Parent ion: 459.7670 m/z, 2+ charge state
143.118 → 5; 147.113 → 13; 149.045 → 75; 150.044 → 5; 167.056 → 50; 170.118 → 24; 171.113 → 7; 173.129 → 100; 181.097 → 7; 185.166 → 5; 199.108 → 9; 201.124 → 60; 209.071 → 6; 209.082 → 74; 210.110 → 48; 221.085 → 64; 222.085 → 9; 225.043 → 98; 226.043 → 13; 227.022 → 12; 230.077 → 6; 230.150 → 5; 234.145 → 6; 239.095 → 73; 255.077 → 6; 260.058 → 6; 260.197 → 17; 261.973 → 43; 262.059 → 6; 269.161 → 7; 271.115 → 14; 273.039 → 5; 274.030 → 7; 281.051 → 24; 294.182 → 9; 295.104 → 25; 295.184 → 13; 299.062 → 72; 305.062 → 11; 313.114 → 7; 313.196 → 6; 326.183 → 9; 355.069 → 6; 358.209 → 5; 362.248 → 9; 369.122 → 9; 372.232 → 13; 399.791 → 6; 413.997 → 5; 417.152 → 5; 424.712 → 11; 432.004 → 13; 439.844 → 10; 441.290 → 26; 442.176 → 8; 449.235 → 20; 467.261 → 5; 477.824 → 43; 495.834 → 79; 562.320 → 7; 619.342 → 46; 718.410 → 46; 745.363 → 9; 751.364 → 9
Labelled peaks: 234.145 y2+ +KS; 449.235 y5+ +GGT; 562.320 y6+ +L; 619.342 y7+ +G; 718.410 y8+ +V; 201.124 b2+ +SL; 173.129 a2+
Call: SLVGLGGTKS
Posterior probability: 99%
Chemical formula: C39H71N11O14
Calculated mass: 917.5182 Da
Intensity explained: 20%
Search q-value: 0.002
Source protein: Keratin, type II cytoskeletal 2 epidermal (KRT2, P35908)
Neutral mass: 917.519 Da
Termini: one end was not made by the enzyme
Residues the ladder does not order: S1-L2, G6-T8, K9-S10

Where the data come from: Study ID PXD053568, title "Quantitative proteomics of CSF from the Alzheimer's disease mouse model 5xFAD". The sample was sourced from Mus musculus. The study tests how amyloid pathology in the 5xFAD Alzheimer's disease mouse model changes the cerebrospinal fluid proteome, using an improved CSF collection method. CSF from 7-month-old 5xFAD mice and wild-type littermates (n = 5 each) was analysed by label-free LC-MS/MS with both data-dependent and data-independent acquisition. Sample details: material: cerebrospinal fluid. The protease here was trypsin. How were the spectra acquired? On Q Exactive HF, using HCD.